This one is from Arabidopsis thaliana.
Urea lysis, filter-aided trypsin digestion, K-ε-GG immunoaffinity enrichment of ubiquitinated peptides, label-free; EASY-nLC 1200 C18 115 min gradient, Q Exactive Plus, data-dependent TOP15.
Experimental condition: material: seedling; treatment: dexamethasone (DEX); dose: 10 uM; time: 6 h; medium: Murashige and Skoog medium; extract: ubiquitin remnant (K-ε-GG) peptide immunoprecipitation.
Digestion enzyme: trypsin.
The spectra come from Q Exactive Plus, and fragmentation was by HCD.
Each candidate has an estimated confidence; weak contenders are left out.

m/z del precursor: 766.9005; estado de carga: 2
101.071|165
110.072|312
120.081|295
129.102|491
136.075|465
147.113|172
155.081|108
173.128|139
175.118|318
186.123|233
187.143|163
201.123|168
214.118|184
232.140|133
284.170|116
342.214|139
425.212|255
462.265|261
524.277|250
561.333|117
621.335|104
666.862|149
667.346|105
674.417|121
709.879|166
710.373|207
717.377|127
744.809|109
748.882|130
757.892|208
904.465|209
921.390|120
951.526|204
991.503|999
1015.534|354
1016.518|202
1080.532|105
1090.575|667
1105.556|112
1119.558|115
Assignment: (ac)-GTK(gg)VSDDLVSTVR
Est. probability: 99%
Mods: acetylation on the N-terminus and a diglycine remnant of ubiquitin on K3; Theoretical neutral mass: 1531.7842 Da; Mass error: +1.5 ppm
Annotated peaks:
175.118: y1
462.265: y4
561.333: y5
674.417: y6
904.465: y8
991.503: y9
1090.575: y10
666.862: y11 2+
717.377: y12 2+
425.212: b3-H2O
524.277: b4-H2O
757.892: precursor-H2O 2+
173.128: int TV-CO
201.123: int TV
342.214: int K(gg)V